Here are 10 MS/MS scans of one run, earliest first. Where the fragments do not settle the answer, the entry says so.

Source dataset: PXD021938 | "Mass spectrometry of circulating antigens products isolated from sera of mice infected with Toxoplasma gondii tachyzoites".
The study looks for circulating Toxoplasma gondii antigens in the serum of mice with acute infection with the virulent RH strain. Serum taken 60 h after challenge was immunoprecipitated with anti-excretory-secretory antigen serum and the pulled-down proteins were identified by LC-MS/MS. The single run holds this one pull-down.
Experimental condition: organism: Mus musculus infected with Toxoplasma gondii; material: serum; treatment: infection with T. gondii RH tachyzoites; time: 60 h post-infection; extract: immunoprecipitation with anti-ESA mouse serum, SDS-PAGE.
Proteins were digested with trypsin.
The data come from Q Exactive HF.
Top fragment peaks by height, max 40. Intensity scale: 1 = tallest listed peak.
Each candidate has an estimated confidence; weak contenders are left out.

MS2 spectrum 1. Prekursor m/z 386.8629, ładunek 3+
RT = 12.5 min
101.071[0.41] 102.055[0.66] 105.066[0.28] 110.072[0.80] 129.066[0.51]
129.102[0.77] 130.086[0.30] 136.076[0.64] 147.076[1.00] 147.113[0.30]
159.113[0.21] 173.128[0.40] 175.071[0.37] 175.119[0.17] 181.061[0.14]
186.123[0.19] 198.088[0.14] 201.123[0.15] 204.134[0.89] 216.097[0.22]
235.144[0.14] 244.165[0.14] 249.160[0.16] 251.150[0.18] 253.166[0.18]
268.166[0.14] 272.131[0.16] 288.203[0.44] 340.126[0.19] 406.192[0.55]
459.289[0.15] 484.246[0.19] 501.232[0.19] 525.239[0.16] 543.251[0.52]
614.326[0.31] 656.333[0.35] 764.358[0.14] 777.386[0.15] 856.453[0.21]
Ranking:
1) SSQSLLHSN[+0.9840]GK - 0.98
Modifications: deamidation on N9
Precursor error: -0.7 ppm
Cleavages seen: 7 of 10
Residues whose order the peaks leave open: S4-L5, S8-N9
Fragment matches:
101.071[0.41] [imm. Q] 102.055[0.66] [?] 105.066[0.28] [?] 110.072[0.80] [imm. H] 129.066[0.51] [?]
129.102[0.77] [y1-H2O+] 130.086[0.30] [y1-NH3+] 136.076[0.64] [?] 147.076[1.00] [a2+] 147.113[0.30] [y1+]
159.113[0.21] [?] 173.128[0.40] [internal SL-CO] 175.071[0.37] [b2+] 175.119[0.17] [?] 181.061[0.14] [?]
186.123[0.19] [y2-H2O+] 198.088[0.14] [internal SQ-H2O] 201.123[0.15] [internal SL] 204.134[0.89] [y2+] 216.097[0.22] [internal SQ]
235.144[0.14] [?] 244.165[0.14] [?] 249.160[0.16] [?] 251.150[0.18] [internal LH] 253.166[0.18] [?]
268.166[0.14] [?] 272.131[0.16] [y5++] 288.203[0.44] [?] 340.126[0.19] [internal HSN[+0.9840]] 406.192[0.55] [y4+]
459.289[0.15] [?] 484.246[0.19] [y9-NH3++] 501.232[0.19] [?] 525.239[0.16] [y5-H2O+] 543.251[0.52] [y5+]
614.326[0.31] [?] 656.333[0.35] [y6+] 764.358[0.14] [?] 777.386[0.15] [?] 856.453[0.21] [y8+]

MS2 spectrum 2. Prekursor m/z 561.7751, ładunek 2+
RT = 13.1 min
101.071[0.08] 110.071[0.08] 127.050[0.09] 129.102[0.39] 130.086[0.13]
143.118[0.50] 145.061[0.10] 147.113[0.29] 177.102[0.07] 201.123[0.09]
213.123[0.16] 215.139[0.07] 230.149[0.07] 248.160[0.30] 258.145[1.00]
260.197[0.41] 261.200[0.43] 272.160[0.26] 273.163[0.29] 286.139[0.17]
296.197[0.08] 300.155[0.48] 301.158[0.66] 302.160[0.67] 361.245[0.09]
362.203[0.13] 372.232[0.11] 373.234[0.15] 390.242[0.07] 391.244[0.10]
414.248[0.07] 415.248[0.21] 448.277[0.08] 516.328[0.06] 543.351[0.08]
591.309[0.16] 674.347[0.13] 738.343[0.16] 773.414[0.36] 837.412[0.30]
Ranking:
1) [+57.0215]-DIVM[+15.9949]TQSQK - 0.35
2) D[+57.0215]IVM[+15.9949]TQSQK - 0.35
These differ only in where the modification sits.
Fragment matches, assuming the first:
101.071[0.08] [imm. Q] 110.071[0.08] [?] 127.050[0.09] [?] 129.102[0.39] [y1-H2O+] 130.086[0.13] [y1-NH3+]
143.118[0.50] [?] 145.061[0.10] [a1+] 147.113[0.29] [y1+] 177.102[0.07] [?] 201.123[0.09] [?]
213.123[0.16] [?] 215.139[0.07] [?] 230.149[0.07] [?] 248.160[0.30] [?] 258.145[1.00] [a2+]
260.197[0.41] [?] 261.200[0.43] [?] 272.160[0.26] [?] 273.163[0.29] [?] 286.139[0.17] [b2+]
296.197[0.08] [?] 300.155[0.48] [?] 301.158[0.66] [?] 302.160[0.67] [?] 361.245[0.09] [?]
362.203[0.13] [y3+] 372.232[0.11] [?] 373.234[0.15] [?] 390.242[0.07] [?] 391.244[0.10] [?]
414.248[0.07] [?] 415.248[0.21] [?] 448.277[0.08] [?] 516.328[0.06] [?] 543.351[0.08] [?]
591.309[0.16] [y5+] 674.347[0.13] [y6-CH4SO+] 738.343[0.16] [y6+] 773.414[0.36] [y7-CH4SO+] 837.412[0.30] [y7+]

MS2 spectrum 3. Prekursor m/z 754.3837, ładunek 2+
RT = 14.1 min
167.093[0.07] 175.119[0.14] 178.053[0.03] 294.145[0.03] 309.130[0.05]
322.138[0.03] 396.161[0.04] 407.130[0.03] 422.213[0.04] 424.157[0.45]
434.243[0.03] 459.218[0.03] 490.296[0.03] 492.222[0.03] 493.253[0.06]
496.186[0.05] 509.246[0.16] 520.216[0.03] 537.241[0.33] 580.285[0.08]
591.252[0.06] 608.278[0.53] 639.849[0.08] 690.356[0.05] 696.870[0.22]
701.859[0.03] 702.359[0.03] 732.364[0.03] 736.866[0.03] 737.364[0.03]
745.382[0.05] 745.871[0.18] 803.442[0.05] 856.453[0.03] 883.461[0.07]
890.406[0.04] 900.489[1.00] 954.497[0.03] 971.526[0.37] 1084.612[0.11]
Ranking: unknown

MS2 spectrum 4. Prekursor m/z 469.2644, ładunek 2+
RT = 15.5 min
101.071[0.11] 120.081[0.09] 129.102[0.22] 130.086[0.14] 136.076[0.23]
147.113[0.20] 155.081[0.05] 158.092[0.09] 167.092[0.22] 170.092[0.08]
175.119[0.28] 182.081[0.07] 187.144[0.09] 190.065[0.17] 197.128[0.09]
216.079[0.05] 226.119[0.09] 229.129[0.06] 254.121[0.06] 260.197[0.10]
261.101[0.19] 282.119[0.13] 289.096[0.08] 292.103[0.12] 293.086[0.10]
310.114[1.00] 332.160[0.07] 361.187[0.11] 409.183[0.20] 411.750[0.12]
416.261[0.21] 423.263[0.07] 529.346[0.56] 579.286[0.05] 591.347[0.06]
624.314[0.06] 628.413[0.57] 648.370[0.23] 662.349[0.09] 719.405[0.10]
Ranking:
1) DH[+57.0215]VLGLAR - 0.65
2) [+57.0215]-DHVLGLAR - 0.05
These differ only in where the modification sits.
Fragment matches, assuming the first:
101.071[0.11] [?] 120.081[0.09] [?] 129.102[0.22] [?] 130.086[0.14] [?] 136.076[0.23] [?]
147.113[0.20] [?] 155.081[0.05] [?] 158.092[0.09] [y1-NH3+] 167.092[0.22] [?] 170.092[0.08] [?]
175.119[0.28] [y1+] 182.081[0.07] [?] 187.144[0.09] [?] 190.065[0.17] [?] 197.128[0.09] [?]
216.079[0.05] [?] 226.119[0.09] [?] 229.129[0.06] [y2-NH3+] 254.121[0.06] [?] 260.197[0.10] [?]
261.101[0.19] [?] 282.119[0.13] [a2+] 289.096[0.08] [?] 292.103[0.12] [b2-H2O+] 293.086[0.10] [?]
310.114[1.00] [b2+] 332.160[0.07] [?] 361.187[0.11] [?] 409.183[0.20] [b3+] 411.750[0.12] [y7++]
416.261[0.21] [y4+] 423.263[0.07] [?] 529.346[0.56] [y5+] 579.286[0.05] [b5+] 591.347[0.06] [?]
624.314[0.06] [?] 628.413[0.57] [y6+] 648.370[0.23] [?] 662.349[0.09] [?] 719.405[0.10] [?]

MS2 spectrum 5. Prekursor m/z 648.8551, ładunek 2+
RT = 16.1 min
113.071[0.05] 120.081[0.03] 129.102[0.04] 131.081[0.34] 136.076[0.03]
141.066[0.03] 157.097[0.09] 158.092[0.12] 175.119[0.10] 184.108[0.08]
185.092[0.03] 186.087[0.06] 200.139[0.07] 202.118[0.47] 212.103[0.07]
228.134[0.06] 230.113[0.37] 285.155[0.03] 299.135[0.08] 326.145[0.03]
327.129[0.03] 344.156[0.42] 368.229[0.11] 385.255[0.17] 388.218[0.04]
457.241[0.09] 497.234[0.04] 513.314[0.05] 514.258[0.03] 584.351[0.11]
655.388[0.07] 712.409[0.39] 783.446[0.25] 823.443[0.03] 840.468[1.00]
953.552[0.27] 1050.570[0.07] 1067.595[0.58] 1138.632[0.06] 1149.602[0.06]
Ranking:
1) [+57.0215]-TANLGAGAAQPLR - 0.70
Fragment matches:
113.071[0.05] [?] 120.081[0.03] [?] 129.102[0.04] [?] 131.081[0.34] [a1+] 136.076[0.03] [?]
141.066[0.03] [?] 157.097[0.09] [?] 158.092[0.12] [y1-NH3+] 175.119[0.10] [y1+] 184.108[0.08] [?]
185.092[0.03] [?] 186.087[0.06] [internal AN] 200.139[0.07] [internal NL-CO] 202.118[0.47] [a2+] 212.103[0.07] [b2-H2O+]
228.134[0.06] [internal NL] 230.113[0.37] [b2+] 285.155[0.03] [internal NLG] 299.135[0.08] [?] 326.145[0.03] [b3-H2O+]
327.129[0.03] [b3-NH3+] 344.156[0.42] [b3+] 368.229[0.11] [y3-NH3+] 385.255[0.17] [y3+] 388.218[0.04] [?]
457.241[0.09] [b4+] 497.234[0.04] [b5-NH3+] 513.314[0.05] [y4+] 514.258[0.03] [b5+] 584.351[0.11] [y5+]
655.388[0.07] [y6+] 712.409[0.39] [y7+] 783.446[0.25] [y8+] 823.443[0.03] [y9-NH3+] 840.468[1.00] [y9+]
953.552[0.27] [y10+] 1050.570[0.07] [y11-NH3+] 1067.595[0.58] [y11+] 1138.632[0.06] [y12+] 1149.602[0.06] [?]

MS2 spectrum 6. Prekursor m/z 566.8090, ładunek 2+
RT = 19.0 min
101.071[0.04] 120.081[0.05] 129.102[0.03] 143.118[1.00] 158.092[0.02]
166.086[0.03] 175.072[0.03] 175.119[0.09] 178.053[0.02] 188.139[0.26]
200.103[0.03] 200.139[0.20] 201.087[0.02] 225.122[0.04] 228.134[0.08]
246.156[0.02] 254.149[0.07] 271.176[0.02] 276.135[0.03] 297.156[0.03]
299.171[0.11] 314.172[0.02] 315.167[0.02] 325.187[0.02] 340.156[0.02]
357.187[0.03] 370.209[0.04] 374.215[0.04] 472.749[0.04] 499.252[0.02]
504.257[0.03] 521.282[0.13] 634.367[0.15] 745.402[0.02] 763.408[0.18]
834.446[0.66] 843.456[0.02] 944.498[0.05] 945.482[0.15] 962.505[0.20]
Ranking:
1) [+57.0215]-LQAEIFQAR - 0.90
Modifications: carbamidomethylation on the N-terminus
Precursor error: -0.2 ppm
Cleavages seen: 8 of 8
Residues whose order the peaks leave open: none
Fragment matches:
101.071[0.04] [imm. Q] 120.081[0.05] [imm. F] 129.102[0.03] [?] 143.118[1.00] [a1+] 158.092[0.02] [y1-NH3+]
166.086[0.03] [?] 175.072[0.03] [?] 175.119[0.09] [y1+] 178.053[0.02] [?] 188.139[0.26] [?]
200.103[0.03] [internal QA] 200.139[0.20] [?] 201.087[0.02] [internal AE] 225.122[0.04] [?] 228.134[0.08] [?]
246.156[0.02] [y2+] 254.149[0.07] [?] 271.176[0.02] [a2+] 276.135[0.03] [internal FQ] 297.156[0.03] [?]
299.171[0.11] [b2+] 314.172[0.02] [internal AEI] 315.167[0.02] [?] 325.187[0.02] [?] 340.156[0.02] [?]
357.187[0.03] [y3-NH3+] 370.209[0.04] [b3+] 374.215[0.04] [y3+] 472.749[0.04] [y8-H2O++] 499.252[0.02] [b4+]
504.257[0.03] [y4-NH3+] 521.282[0.13] [y4+] 634.367[0.15] [y5+] 745.402[0.02] [y6-H2O+] 763.408[0.18] [y6+]
834.446[0.66] [y7+] 843.456[0.02] [?] 944.498[0.05] [y8-H2O+] 945.482[0.15] [y8-NH3+] 962.505[0.20] [y8+]

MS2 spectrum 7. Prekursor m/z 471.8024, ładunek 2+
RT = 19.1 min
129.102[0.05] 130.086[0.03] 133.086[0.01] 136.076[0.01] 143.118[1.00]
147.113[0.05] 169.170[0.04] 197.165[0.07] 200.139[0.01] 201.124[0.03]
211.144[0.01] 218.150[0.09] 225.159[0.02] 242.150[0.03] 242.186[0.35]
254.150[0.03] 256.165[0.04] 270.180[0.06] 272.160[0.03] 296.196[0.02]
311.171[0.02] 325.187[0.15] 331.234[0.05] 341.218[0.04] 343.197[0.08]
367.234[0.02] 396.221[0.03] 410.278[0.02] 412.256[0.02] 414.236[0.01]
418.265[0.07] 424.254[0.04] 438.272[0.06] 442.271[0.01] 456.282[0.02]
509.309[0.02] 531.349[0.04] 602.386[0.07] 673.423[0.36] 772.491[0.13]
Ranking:
1) [+57.0215]-IVAALSIAK - 0.90
Modifications: carbamidomethylation on the N-terminus
Precursor error: -0.8 ppm
Cleavages seen: 8 of 8
Residues whose order the peaks leave open: none
Fragment matches:
129.102[0.05] [y1-H2O+] 130.086[0.03] [y1-NH3+] 133.086[0.01] [?] 136.076[0.01] [?] 143.118[1.00] [a1+]
147.113[0.05] [y1+] 169.170[0.04] [?] 197.165[0.07] [?] 200.139[0.01] [y2-H2O+] 201.124[0.03] [y2-NH3+]
211.144[0.01] [?] 218.150[0.09] [y2+] 225.159[0.02] [?] 242.150[0.03] [internal VAA] 242.186[0.35] [a2+]
254.150[0.03] [internal ALS-H2O] 256.165[0.04] [internal AAL] 270.180[0.06] [b2+] 272.160[0.03] [internal ALS] 296.196[0.02] [?]
311.171[0.02] [?] 325.187[0.15] [?] 331.234[0.05] [y3+] 341.218[0.04] [b3+] 343.197[0.08] [internal AALS]
367.234[0.02] [?] 396.221[0.03] [?] 410.278[0.02] [?] 412.256[0.02] [b4+] 414.236[0.01] [?]
418.265[0.07] [y4+] 424.254[0.04] [?] 438.272[0.06] [?] 442.271[0.01] [?] 456.282[0.02] [?]
509.309[0.02] [?] 531.349[0.04] [y5+] 602.386[0.07] [y6+] 673.423[0.36] [y7+] 772.491[0.13] [y8+]

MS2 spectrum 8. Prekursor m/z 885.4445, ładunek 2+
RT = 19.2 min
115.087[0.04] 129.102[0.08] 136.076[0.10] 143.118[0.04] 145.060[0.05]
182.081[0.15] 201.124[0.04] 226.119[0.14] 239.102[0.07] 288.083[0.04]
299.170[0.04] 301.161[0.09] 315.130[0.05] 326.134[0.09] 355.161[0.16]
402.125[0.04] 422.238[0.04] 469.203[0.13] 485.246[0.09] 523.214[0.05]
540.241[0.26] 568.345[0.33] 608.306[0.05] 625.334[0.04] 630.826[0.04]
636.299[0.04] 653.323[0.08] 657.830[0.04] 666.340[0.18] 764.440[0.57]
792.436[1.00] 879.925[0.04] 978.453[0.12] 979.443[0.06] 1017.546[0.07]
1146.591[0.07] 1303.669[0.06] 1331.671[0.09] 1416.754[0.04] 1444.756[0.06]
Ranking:
1) SGRPSPPIPQENAISGY - 0.99
Modifications: none
Precursor error: +0.0 ppm
Cleavages seen: 11 of 16
Termini: one end was not made by the enzyme
Residues whose order the peaks leave open: S1-G2, P4-S5, P6-I8, P9-Q10
Fragment matches:
115.087[0.04] [?] 129.102[0.08] [?] 136.076[0.10] [imm. Y] 143.118[0.04] [?] 145.060[0.05] [b2+]
182.081[0.15] [y1+] 201.124[0.04] [internal IS] 226.119[0.14] [internal PQ] 239.102[0.07] [y2+] 288.083[0.04] [?]
299.170[0.04] [internal NAI] 301.161[0.09] [b3+] 315.130[0.05] [internal ENA] 326.134[0.09] [y3+] 355.161[0.16] [internal PQE]
402.125[0.04] [?] 422.238[0.04] [?] 469.203[0.13] [internal PQEN] 485.246[0.09] [b5+] 523.214[0.05] [?]
540.241[0.26] [internal PQENA] 568.345[0.33] [?] 608.306[0.05] [?] 625.334[0.04] [?] 630.826[0.04] [b12++]
636.299[0.04] [?] 653.323[0.08] [internal PQENAI] 657.830[0.04] [b13-NH3++] 666.340[0.18] [b13++] 764.440[0.57] [a8+]
792.436[1.00] [b8+] 879.925[0.04] [?] 978.453[0.12] [y9+] 979.443[0.06] [?] 1017.546[0.07] [b10+]
1146.591[0.07] [b11+] 1303.669[0.06] [a13+] 1331.671[0.09] [b13+] 1416.754[0.04] [a14+] 1444.756[0.06] [b14+]

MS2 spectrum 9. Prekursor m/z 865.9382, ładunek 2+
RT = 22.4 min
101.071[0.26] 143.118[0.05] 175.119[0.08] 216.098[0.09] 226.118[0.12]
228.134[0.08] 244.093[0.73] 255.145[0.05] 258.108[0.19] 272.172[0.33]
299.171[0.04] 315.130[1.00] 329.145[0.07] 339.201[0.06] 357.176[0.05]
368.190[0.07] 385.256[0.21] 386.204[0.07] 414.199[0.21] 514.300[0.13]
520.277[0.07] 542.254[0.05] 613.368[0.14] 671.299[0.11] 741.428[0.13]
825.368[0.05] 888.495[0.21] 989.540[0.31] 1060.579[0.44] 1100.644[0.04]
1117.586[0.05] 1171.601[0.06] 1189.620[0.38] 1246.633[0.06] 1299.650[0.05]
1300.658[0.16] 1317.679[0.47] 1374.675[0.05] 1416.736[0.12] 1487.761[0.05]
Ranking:
1) [+57.0215]-ADAVQEATFQVELPR - 0.65
2) AD[+57.0215]AVQEATFQVELPR - 0.05
These differ only in where the modification sits.
Fragment matches, assuming the first:
101.071[0.26] [a1+] 143.118[0.05] [?] 175.119[0.08] [y1+] 216.098[0.09] [a2+] 226.118[0.12] [?]
228.134[0.08] [internal VQ] 244.093[0.73] [b2+] 255.145[0.05] [y2-NH3+] 258.108[0.19] [internal QE] 272.172[0.33] [y2+]
299.171[0.04] [internal AVQ] 315.130[1.00] [b3+] 329.145[0.07] [internal QEA] 339.201[0.06] [?] 357.176[0.05] [internal VQE]
368.190[0.07] [?] 385.256[0.21] [y3+] 386.204[0.07] [a4+] 414.199[0.21] [b4+] 514.300[0.13] [y4+]
520.277[0.07] [?] 542.254[0.05] [b5+] 613.368[0.14] [y5+] 671.299[0.11] [b6+] 741.428[0.13] [y6+]
825.368[0.05] [b8-H2O+] 888.495[0.21] [y7+] 989.540[0.31] [y8+] 1060.579[0.44] [y9+] 1100.644[0.04] [?]
1117.586[0.05] [?] 1171.601[0.06] [y10-H2O+] 1189.620[0.38] [y10+] 1246.633[0.06] [?] 1299.650[0.05] [?]
1300.658[0.16] [y11-NH3+] 1317.679[0.47] [y11+] 1374.675[0.05] [?] 1416.736[0.12] [y12+] 1487.761[0.05] [?]

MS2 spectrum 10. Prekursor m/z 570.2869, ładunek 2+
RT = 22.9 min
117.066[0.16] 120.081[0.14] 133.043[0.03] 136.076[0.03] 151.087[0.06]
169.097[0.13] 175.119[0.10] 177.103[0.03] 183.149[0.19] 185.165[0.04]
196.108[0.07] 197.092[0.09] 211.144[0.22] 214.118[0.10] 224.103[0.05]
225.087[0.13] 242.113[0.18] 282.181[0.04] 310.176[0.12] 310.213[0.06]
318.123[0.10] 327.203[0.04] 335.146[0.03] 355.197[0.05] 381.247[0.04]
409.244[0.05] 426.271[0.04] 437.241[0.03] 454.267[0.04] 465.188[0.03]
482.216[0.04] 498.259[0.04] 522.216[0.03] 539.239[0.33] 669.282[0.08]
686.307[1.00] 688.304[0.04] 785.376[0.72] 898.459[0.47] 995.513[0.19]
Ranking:
1) [+57.0215]-SPLVFGFC[+57.0215]R - 0.85
Modifications: carbamidomethylation on the N-terminus and carbamidomethylation on C8
Precursor error: -0.1 ppm
Cleavages seen: 8 of 8
Residues whose order the peaks leave open: none
Fragment matches:
117.066[0.16] [a1+] 120.081[0.14] [imm. F] 133.043[0.03] [imm. C(cam)] 136.076[0.03] [?] 151.087[0.06] [?]
169.097[0.13] [?] 175.119[0.10] [y1+] 177.103[0.03] [?] 183.149[0.19] [internal PL-CO] 185.165[0.04] [?]
196.108[0.07] [?] 197.092[0.09] [?] 211.144[0.22] [internal PL] 214.118[0.10] [a2+] 224.103[0.05] [b2-H2O+]
225.087[0.13] [?] 242.113[0.18] [b2+] 282.181[0.04] [?] 310.176[0.12] [?] 310.213[0.06] [internal PLV]
318.123[0.10] [y2-NH3+] 327.203[0.04] [a3+] 335.146[0.03] [y2+] 355.197[0.05] [b3+] 381.247[0.04] [?]
409.244[0.05] [?] 426.271[0.04] [a4+] 437.241[0.03] [?] 454.267[0.04] [b4+] 465.188[0.03] [y3-NH3+]
482.216[0.04] [y3+] 498.259[0.04] [y8++] 522.216[0.03] [y4-NH3+] 539.239[0.33] [y4+] 669.282[0.08] [y5-NH3+]
686.307[1.00] [y5+] 688.304[0.04] [?] 785.376[0.72] [y6+] 898.459[0.47] [y7+] 995.513[0.19] [y8+]